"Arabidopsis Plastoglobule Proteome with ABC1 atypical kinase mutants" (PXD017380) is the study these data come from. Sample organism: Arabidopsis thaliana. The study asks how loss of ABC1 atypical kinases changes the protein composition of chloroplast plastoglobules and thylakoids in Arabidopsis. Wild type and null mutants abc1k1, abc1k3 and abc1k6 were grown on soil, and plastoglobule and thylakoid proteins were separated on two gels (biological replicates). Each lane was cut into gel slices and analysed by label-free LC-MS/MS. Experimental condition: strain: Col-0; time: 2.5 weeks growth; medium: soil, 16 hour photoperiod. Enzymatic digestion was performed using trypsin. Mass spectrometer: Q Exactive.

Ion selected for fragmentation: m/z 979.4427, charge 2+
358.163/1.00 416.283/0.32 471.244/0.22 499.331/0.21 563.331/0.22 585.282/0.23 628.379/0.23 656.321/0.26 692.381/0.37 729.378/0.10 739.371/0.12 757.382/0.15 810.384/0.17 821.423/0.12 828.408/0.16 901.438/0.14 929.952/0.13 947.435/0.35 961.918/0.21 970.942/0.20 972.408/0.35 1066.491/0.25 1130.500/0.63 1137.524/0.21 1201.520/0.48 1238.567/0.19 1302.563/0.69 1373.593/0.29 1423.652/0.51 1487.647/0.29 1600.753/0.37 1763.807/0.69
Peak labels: 563.331 -> y4 | 692.381 -> y5 +E | 821.423 -> y6 +E | 972.408 -> y7 +C[+47.9847] | 1130.500 -> y9 +GT | 1201.520 -> y10 +A | 1302.563 -> y11 +T | 1373.593 -> y12 +A | 1487.647 -> y13 +N | 1600.753 -> y14 +L | 1763.807 -> y15 +Y | 471.244 -> b4 | 585.282 -> b5 +N | 656.321 -> b6 +A | 757.382 -> b7 +T | 828.408 -> b8 +A | 628.379 -> y5-CH4SO | 1066.491 -> y9-CH4SO | 1137.524 -> y10-CH4SO | 1423.652 -> y13-CH4SO | 739.371 -> b7-H2O | 810.384 -> b8-H2O | 970.942 -> parent-NH3++
Top candidate: GHYLNATAGTC[+47.9847]EEM[+15.9949]IKR (45%); GHYLNATAGTC[+47.9847]EEM[+15.9949]LKR (45%)
The I/L forms fit the peaks equally well.